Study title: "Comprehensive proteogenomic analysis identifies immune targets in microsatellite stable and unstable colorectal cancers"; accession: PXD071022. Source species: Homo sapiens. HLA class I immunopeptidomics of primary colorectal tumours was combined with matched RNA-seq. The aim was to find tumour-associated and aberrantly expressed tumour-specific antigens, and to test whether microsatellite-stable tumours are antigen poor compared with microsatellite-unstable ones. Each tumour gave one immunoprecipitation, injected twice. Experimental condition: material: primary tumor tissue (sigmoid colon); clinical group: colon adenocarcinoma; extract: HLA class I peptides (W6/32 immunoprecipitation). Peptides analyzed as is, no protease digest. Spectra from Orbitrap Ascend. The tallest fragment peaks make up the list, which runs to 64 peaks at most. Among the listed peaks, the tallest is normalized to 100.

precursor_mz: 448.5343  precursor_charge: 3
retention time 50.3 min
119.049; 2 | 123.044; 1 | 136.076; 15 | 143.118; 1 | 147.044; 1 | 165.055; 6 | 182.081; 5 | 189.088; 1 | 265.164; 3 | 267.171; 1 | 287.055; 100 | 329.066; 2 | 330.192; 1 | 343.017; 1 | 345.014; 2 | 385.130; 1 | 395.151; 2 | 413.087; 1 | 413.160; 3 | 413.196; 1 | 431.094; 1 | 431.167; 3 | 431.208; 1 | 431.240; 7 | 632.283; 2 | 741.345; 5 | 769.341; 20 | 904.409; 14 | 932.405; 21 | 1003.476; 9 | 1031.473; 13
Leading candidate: SEMQRHYVMY
Estimated probability: 0.99
Other candidates: none in contention
Mods: none | Calculated monoisotopic mass: 1342.5798 Da | Precursor mass error: +0.9 ppm | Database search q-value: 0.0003 | Source protein: TLE family member 5 (TLE5, Q08117) | Protein's organism: Homo sapiens | Observed mass: 1342.581 Da | Residues the ladder does not order: S1-R5
Matched peaks:
imm. Y: 136.076
y1: 182.081
a2: 189.088
b5: 632.283
a6: 741.345
b6: 769.341
a7: 904.409
b7: 932.405
a8: 1003.476
b8: 1031.473